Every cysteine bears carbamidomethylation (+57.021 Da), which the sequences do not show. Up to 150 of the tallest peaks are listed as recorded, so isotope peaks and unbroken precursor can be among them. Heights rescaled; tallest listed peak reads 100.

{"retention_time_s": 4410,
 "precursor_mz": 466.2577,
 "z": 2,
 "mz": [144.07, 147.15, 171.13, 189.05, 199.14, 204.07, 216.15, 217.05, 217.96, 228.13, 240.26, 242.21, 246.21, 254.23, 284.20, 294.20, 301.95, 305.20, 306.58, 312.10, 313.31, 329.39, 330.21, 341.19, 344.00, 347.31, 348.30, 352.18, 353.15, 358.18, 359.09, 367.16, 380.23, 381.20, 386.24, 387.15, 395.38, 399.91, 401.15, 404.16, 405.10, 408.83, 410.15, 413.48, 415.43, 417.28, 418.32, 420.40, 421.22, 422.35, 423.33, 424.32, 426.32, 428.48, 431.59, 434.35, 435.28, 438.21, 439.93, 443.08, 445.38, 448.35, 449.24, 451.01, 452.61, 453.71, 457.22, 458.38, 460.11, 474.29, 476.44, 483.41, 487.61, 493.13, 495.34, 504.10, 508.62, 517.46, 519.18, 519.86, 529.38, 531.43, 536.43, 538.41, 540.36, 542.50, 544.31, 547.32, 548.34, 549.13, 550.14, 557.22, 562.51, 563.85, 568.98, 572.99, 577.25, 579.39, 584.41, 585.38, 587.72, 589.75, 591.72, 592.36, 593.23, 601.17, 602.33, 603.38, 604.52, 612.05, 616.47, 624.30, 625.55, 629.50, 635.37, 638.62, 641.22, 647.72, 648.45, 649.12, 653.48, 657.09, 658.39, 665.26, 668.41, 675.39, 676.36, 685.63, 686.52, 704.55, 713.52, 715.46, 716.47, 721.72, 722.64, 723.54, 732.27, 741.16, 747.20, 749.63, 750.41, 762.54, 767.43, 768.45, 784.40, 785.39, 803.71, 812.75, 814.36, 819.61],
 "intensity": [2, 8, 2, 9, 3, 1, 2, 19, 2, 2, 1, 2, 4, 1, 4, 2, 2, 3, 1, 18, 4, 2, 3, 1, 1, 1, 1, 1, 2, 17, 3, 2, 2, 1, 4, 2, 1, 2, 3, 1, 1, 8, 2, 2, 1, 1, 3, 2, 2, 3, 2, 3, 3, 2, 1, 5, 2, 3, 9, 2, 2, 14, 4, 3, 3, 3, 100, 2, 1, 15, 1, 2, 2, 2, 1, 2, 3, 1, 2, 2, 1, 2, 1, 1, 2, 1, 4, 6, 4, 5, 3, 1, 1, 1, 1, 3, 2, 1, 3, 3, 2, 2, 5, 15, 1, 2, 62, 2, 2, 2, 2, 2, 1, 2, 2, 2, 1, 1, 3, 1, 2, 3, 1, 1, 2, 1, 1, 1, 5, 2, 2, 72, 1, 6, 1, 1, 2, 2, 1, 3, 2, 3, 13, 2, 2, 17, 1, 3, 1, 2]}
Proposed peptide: DTLQDLVK
Est. probability: 99%
PTMs: none | Formula: C40H70N10O15 | Calculated mass: 930.5022 Da | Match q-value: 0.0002 | Precursor neutral mass: 930.501 Da | Residues the ladder does not order: D1-T2, D5-L6
Identified fragments: 147.15 = y1, 246.21 = y2, 474.29 = y4, 602.33 = y5, 715.46 = y6, 358.18 = y6^2+, 217.05 = b2, 330.21 = b3, 785.39 = b7, 228.13 = y2-H2O, 584.41 = y5-H2O, 199.14 = b2-H2O, 312.10 = b3-H2O, 767.43 = b7-H2O, 189.05 = a2, 457.22 = precursor-H2O^2+, 603.38 = y5 isotope, 716.47 = y6 isotope, 768.45 = b7-H2O isotope

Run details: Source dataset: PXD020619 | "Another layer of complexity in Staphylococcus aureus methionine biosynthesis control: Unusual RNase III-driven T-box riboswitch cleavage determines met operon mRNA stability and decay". Biological source: Staphylococcus aureus subsp. aureus str. Newman. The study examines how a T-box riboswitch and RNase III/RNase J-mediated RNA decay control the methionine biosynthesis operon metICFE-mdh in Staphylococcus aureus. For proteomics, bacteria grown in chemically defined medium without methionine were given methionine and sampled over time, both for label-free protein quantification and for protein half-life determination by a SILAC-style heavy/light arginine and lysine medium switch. Proteins were cut into peptides with trypsin. The data were collected using CID fragmentation. The fragment scans are low resolution (about ±0.5 m/z).